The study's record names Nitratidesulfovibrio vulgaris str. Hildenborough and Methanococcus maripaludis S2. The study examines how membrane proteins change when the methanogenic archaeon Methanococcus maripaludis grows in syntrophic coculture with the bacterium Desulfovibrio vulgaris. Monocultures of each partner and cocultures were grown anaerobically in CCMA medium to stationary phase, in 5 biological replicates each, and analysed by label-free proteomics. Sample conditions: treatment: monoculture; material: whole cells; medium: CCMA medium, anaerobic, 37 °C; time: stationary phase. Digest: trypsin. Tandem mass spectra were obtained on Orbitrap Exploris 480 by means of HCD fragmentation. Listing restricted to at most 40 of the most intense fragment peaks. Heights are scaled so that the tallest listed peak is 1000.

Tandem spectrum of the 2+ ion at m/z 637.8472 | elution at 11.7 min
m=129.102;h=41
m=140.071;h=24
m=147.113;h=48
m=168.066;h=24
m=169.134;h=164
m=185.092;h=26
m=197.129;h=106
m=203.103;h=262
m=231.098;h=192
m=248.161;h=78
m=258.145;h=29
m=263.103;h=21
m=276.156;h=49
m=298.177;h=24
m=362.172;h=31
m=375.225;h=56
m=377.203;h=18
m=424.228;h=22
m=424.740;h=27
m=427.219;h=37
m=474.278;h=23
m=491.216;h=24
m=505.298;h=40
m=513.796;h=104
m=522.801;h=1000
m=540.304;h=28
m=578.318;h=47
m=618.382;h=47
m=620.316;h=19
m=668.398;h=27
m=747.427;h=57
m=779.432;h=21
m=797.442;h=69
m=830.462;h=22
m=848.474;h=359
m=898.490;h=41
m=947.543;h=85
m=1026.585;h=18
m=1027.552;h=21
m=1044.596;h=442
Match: TEPVTELKETK
Match confidence: confident
Mods: none
Molecular formula: C55H95N13O21
Calculated mass: 1273.6765 Da
Precursor error: +2.6 ppm
Cleavages seen: 9 of 10
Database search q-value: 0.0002
Protein: CDC48 cell division cycle protein family member (MMP0176, Q6M0U2)
Position in protein: 160-170
Taxon: Methanococcus maripaludis
Neutral mass: 1273.680 Da
Peak labels:
129.102,y1-H2O
147.113,y1
169.134,int PV-CO
197.129,int PV
203.103,a2
231.098,b2
248.161,y2
258.145,int KE
298.177,int PVT
377.203,y3
424.740,y7++
427.219,b4
474.278,y8++
505.298,y4
513.796,y9-H2O++
522.801,y9++
540.304,int PVTEL
578.318,y10-H2O++
618.382,y5
668.398,int PVTELK
747.427,y6
830.462,y7-H2O
848.474,y7
898.490,b8
947.543,y8
1026.585,y9-H2O
1044.596,y9